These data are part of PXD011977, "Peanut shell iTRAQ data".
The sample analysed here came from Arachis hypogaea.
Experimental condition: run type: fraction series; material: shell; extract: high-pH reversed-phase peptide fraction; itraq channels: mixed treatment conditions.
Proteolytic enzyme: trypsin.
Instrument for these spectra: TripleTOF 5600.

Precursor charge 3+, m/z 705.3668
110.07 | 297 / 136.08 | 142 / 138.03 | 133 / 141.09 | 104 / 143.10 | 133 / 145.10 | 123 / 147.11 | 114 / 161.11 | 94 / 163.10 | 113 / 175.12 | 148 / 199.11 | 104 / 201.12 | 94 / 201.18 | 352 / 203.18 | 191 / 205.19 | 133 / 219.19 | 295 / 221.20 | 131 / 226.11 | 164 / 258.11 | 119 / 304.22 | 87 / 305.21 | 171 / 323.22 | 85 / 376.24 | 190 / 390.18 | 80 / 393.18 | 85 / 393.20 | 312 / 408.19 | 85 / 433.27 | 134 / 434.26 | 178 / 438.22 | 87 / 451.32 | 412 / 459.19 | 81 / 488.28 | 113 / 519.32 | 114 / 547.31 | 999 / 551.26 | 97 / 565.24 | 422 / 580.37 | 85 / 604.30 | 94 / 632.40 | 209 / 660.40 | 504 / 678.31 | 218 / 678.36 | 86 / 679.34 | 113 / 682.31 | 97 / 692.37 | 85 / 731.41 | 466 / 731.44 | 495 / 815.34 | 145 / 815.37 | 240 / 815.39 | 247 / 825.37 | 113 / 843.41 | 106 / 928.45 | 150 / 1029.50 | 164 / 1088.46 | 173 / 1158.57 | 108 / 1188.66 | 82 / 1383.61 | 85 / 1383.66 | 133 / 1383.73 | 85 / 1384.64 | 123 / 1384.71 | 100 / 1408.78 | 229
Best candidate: (itraq8)-AGNIAPQETLHIGDSMR
P(correct): 99%
Also possible: none close
Elemental formula: C82[13C]7H148N27[15N]O29S
Monoisotopic mass: 2113.0893 Da
Error: -5.1 ppm
Explained intensity: 43%
Protein: Haloacid dehalogenase-like hydrolase domain-containing protein 3 (Ahy_B04g070425, A0A444ZH73)
Location: 185-201
Organism: Arachis hypogaea
Measured neutral mass: 2113.079 Da
Order not fixed by the main ion series: P6-Q7, H11-I12, G13-D14, S15-M16
Ion assignments:
175.12  y1
393.20  y3
565.24  y5
815.39  y7
408.19  y7(2+)
928.45  y8
1029.50  y9
1158.57  y10
1383.66  y12
376.24  b1
433.27  b2
547.31  b3
660.40  b4
731.44  b5
519.32  a3
632.40  a4
110.07  imm H
305.21  whole tag